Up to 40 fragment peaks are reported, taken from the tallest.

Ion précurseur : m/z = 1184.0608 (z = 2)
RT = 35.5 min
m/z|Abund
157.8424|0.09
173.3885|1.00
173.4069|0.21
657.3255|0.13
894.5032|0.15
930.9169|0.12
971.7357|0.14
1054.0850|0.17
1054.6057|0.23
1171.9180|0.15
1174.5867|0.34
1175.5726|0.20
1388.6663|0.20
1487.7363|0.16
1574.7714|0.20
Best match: GYEVIAC(cam)SVDVGQQEDLTEVR
P(correct): 60%
Neutral mass: 2366.107 Da
Peak labels:
| m/z | ion |
|---|---|
| 1174.5867 | y10 |
| 1388.6663 | y12 |
| 1487.7363 | y13 |
| 1574.7714 | y14 |

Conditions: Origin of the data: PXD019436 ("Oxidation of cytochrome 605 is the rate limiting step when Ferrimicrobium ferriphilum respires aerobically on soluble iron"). Species: Ferrimicrobium acidiphilum DSM 19497. Conditions of this sample: run type: fraction series; strain: DSM 19497; material: cells; fraction: basic reverse phase fraction 06. For digestion, trypsin was used. Peptides were fragmented with HCD and the spectra were recorded on Orbitrap Fusion.